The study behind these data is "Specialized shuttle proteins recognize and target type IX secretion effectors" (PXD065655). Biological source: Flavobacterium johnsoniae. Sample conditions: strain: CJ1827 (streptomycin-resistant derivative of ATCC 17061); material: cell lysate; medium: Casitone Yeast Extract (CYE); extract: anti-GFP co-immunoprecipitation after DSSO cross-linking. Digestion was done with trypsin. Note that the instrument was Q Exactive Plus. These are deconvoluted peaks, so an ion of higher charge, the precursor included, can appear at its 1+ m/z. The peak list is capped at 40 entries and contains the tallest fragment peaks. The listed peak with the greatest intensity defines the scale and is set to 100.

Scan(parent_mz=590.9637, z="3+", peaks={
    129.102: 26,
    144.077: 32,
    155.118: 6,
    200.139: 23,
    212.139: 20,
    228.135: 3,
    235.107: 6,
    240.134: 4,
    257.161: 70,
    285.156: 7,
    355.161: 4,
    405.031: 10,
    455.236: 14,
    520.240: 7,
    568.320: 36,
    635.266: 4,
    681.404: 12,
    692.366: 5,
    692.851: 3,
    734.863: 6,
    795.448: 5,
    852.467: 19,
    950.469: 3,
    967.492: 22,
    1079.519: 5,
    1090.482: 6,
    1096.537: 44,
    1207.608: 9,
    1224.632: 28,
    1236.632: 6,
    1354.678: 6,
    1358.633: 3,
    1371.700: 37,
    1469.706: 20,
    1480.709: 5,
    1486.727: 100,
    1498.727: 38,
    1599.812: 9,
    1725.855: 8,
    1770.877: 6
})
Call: no peptide assigned
Observed mass: 1769.869 Da